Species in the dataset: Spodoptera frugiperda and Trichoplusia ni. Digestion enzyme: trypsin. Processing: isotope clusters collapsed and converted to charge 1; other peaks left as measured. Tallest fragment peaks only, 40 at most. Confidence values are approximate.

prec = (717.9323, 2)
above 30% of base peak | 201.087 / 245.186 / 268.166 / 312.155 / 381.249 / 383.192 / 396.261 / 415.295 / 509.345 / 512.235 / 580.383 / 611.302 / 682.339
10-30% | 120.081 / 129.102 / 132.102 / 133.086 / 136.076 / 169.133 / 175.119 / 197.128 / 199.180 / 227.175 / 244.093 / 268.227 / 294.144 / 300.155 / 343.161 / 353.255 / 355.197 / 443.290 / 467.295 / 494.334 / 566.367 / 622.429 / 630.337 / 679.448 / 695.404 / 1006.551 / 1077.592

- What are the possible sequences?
  [Gln->pyro-Glu]-QSLAEVAKPVALLI, 0.99

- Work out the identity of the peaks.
  132.102: y1
227.175: y2-H2O
245.186: y2
268.166: int PVA
294.144: b3-H2O
300.155: int AEV
312.155: b3
355.197: a4
381.249: int PVAL
383.192: b4
396.261: int VAKP
494.334: int PVALL
512.235: b5
611.302: b6
682.339: b7
1006.551: b10
1077.592: b11

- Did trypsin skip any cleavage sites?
  Missed sites: 0.

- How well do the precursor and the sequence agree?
  Theoretical m/z 717.9320; mass error +0.5 ppm.